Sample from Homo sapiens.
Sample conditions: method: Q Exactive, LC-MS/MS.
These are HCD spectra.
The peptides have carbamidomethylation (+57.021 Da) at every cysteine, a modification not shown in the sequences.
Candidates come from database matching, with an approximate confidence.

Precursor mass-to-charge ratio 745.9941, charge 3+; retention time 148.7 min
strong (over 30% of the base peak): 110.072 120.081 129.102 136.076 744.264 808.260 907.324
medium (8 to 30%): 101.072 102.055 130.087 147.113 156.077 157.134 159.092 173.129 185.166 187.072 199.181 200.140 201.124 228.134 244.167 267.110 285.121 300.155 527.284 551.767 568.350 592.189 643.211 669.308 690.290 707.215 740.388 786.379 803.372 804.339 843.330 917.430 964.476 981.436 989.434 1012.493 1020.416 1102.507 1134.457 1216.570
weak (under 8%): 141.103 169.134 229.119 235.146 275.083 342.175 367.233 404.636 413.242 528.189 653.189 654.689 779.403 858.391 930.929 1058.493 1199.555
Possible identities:
- EGLLNCSTNLNLVTDCM[Oxidation]EH (high, 99%)
PTMs: oxidation on M17 | Elemental formula: C89H146N26O35S3 | Monoisotopic mass: 2234.9606 Da | Matched intensity: 56% | From protein: 17-beta-hydroxysteroid dehydrogenase type 6 (HSD17B6, O14756) | Measured neutral mass: 2234.960 Da
Fragment ions:
156.077  y1
285.121  y2
592.189  y4
707.215  y5
808.260  y6
404.636  y6 2+
907.324  y7
1020.416  y8
1134.457  y9
187.072  b2
300.155  b3
413.242  b4
527.284  b5
989.434  b9
1102.507  b10
1216.570  b11
267.110  y2-H2O
528.189  y4-CH4SO
744.264  y6-CH4SO
843.330  y7-CH4SO
669.308  b6-H2O
1199.555  b11-NH3
102.055  a1
173.129  internal VT-CO
200.140  internal LN-CO
201.124  internal VT
228.134  internal LN
275.083  internal NC
342.175  internal NLN
110.072  imm. H